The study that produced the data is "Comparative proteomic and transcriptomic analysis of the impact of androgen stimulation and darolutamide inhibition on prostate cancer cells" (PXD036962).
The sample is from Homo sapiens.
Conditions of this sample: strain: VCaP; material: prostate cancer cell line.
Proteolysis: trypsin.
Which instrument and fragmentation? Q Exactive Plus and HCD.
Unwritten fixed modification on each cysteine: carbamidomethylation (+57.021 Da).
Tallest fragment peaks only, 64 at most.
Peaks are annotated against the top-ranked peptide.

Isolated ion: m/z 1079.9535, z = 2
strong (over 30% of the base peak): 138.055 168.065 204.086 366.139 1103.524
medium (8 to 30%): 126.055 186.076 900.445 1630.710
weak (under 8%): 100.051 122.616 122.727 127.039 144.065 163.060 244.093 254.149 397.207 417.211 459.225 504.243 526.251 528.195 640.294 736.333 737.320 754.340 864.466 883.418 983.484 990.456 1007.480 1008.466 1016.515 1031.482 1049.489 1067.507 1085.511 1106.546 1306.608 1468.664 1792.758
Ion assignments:
138.06: HexNAc fragment oxonium
144.07: HexNAc fragment oxonium
168.07: HexNAc-2H2O oxonium
186.08: HexNAc-H2O oxonium
204.09: HexNAc oxonium
244.09: int(NE)
366.14: HexHexNAc oxonium
397.21: y3
504.24: b4
526.25: y4
528.20: Hex2HexNAc oxonium
640.29: y5
736.33: b6-H2O
737.32: b6-NH3
754.34: b6
900.45: Y0
1103.52: Y1
1306.61: Y2
1468.66: Y3
1630.71: Y4
1792.76: Y5
Suggested sequence: FLN[Glycan:HexNAc3Hex4]ESYK with an M+1 precursor
Estimated confidence: good
Alternatives: -
Modified residues: an N-glycan of composition HexNAc3Hex4 on N3
Monoisotopic mass: 2156.8883 Da
Cleavages seen: 4 of 6
Protein match: Prostatic acid phosphatase (ACP3, P15309)
Protein positions: 92-98
Neutral mass: 2157.892 Da (M+1 peak)